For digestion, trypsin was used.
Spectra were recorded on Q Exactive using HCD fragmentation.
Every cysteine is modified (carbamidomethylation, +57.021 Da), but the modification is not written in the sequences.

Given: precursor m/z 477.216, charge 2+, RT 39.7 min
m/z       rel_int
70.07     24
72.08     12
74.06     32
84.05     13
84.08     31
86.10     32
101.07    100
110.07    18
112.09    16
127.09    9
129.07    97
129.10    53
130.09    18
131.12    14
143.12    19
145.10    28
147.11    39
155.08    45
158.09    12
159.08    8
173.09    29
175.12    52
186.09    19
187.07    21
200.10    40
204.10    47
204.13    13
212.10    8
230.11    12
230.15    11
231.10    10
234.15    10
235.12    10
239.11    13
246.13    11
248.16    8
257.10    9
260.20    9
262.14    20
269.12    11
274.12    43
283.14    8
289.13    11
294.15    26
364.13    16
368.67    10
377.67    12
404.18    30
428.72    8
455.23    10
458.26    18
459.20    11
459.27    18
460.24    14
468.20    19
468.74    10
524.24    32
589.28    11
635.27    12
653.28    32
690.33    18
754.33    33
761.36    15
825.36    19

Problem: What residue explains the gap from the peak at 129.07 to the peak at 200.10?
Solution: Peak-to-peak difference 71.03; matches alanine (A), residue mass 71.04.

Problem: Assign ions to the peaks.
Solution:
y1 +K	147.11
y2 +M[+15.9949]	294.15
y4 +TE	524.24
y5 +E	653.28
y6 +T	754.33
y6++	377.67
y7 +A	825.36
b2 +GA	129.07
b3 +A	200.10
y1-H2O	129.10
y1-NH3	130.09
y2-CH4SO	230.15
y4-CH4SO	460.24
y5-CH4SO	589.28
y5-H2O	635.27
y6-CH4SO	690.33
y6-H2O++	368.67
y7-CH4SO	761.36
y7-H2O++	404.18
b4-H2O	283.14
a2	101.07
precursor-H2O++	468.20
imm(T)	74.06
imm(E-H2O)	84.05
imm(K-NH3)	84.08

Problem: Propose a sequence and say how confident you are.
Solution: GAATETEM[+15.9949]K 99%